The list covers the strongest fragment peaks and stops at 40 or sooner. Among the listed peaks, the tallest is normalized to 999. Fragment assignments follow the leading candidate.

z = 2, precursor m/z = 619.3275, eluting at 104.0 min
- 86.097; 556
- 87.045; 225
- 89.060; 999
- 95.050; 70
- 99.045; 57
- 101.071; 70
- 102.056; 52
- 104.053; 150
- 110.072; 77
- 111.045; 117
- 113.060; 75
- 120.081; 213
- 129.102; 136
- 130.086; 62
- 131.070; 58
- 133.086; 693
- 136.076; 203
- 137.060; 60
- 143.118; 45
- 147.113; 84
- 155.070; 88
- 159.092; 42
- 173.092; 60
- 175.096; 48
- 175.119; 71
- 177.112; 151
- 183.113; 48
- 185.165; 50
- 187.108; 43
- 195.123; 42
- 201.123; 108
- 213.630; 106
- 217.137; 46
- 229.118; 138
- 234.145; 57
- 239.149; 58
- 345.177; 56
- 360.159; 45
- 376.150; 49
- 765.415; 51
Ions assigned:
147.113 → y1
234.145 → y2
765.415 → y7
229.118 → b2
360.159 → b3
129.102 → y1-18
130.086 → y1-17
345.177 → y3-18
201.123 → a2
86.097 → imm(L/I)
102.056 → imm(E)
104.053 → imm(M)
120.081 → imm(F)
Best match: LDMLAAFIESK
Probability: 99%
Not ruled out: none
Mods: none | Theoretical neutral mass: 1236.6424 Da | Intensity explained: 32% | Cleavages seen: 5 of 10 | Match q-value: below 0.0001 | Observed mass: 1236.640 Da | Residues whose order the peaks leave open: L1-D2, A5-E9

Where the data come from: organism=Staphylococcus aureus. Cells were lysed with lysostaphin and deoxycholate, reduced with TCEP, alkylated with chloroacetamide, precipitated with chloroform-methanol, digested with trypsin and desalted on C18. Analysis was by nanoLC reversed-phase C18 on a Q Exactive HF-X with nano-ESI. Cleavage enzyme: trypsin.